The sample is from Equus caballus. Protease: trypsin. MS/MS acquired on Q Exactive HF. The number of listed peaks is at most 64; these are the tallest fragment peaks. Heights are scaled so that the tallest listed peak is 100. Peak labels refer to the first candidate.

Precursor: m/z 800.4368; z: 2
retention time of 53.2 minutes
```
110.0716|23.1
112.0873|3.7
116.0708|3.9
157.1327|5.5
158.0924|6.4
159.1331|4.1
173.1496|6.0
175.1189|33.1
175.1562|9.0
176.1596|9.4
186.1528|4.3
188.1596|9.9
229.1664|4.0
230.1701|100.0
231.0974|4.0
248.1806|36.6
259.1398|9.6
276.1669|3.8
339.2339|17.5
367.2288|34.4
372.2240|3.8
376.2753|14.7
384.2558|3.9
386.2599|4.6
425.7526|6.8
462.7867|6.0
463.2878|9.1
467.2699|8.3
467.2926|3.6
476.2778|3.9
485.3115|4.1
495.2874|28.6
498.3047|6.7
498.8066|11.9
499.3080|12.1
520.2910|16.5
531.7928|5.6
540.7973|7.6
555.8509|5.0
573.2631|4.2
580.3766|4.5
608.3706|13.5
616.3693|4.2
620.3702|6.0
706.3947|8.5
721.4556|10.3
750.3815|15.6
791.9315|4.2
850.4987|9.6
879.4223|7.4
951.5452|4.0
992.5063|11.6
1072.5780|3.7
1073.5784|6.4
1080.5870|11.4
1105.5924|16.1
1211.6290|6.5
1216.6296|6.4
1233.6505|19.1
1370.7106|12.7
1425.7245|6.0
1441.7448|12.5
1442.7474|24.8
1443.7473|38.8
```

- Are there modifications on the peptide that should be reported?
  Yes; a TMT 6/10/11-plex tag on the N-terminus.

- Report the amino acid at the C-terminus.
  Arginine, i.e. R.

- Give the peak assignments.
  y1 = 175.1189; y2 = 276.1669; y4 = 520.2910; y6 = 750.3815; y7 = 879.4223; y8 = 992.5063; y9 = 1105.5924; y10 = 1233.6505; b1 = 367.2288; b2 = 495.2874; b3 = 608.3706; b4 = 721.4556; b5 = 850.4987; b5^2 = 425.7526; b6 = 951.5452; b6^2 = 476.2778; b7 = 1080.5870; b7^2 = 540.7973; b8 = 1211.6290; y1-17 = 158.0924; y2-17 = 259.1398; y3-17 = 372.2240; y10-17 = 1216.6296; b6-18^2 = 467.2699; b7-18^2 = 531.7928; a1 = 339.2339; a2 = 467.2926; a3 = 580.3766; p-17^2 = 791.9315; int(ET) = 231.0974; imm(H) = 110.0716; imm(R-17) = 112.0873; cleaved tag = 230.1701

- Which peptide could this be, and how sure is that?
  [TMT6plex]-HQLLETEMLTR (99%)

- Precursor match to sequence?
  Calculation gives m/z 800.4399, hence an error of -3.9 ppm.